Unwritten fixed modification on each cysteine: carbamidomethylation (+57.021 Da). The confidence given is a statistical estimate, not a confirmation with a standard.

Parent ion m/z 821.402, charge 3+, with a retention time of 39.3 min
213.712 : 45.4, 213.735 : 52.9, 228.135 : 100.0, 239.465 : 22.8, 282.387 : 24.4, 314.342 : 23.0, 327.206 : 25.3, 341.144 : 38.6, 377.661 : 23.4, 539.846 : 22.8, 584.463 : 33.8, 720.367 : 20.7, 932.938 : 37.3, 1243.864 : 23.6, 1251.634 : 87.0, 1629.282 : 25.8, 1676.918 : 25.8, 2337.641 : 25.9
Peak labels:
b2	228.135
b3	327.206
int(PGGE)	341.144
y20++	932.938
y13	1251.634
Candidate: GK[+42.0106]VEAAGPGGESEPTGSGGTLAHTPR 60%
Precursor neutral mass: 2461.184 Da

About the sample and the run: organism=Homo sapiens. Conditions of this sample: strain: HepG2; material: cells; health: hepatoblastoma; genotype: wild type; extract: lysine acetylation peptide enrichment (pan anti-Kac). The protease used was trypsin. The instrument was Q Exactive HF, and the fragmentation method was HCD.